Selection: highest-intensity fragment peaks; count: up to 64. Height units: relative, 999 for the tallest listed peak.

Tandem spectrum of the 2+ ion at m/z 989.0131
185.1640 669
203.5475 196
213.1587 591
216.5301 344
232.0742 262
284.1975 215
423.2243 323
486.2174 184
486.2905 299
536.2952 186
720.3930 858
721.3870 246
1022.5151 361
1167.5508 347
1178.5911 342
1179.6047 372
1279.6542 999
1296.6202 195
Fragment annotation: y3 at 423.2243, y6 at 720.3930, y9 at 1022.5151, y12 at 1279.6542, b2 at 213.1587, b3 at 284.1975, a2 at 185.1640
Putative IDs:
1) LVAEDGLTGVTSNPSIFEK (confidence 90%)
Formula: C87H141N21O31
Monoisotopic mass: 1976.0102 Da
Matched intensity: 57%
Backbone bonds with an ion: 6 of 18
Observed mass: 1976.012 Da
Order not shown by the fragments: L1-V2, E4-L7, T8-V10, T11-N13, P14-I16, F17-K19

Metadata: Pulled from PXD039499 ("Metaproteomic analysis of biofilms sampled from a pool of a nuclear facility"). The digesting enzyme was trypsin. Spectra from Q Exactive HF.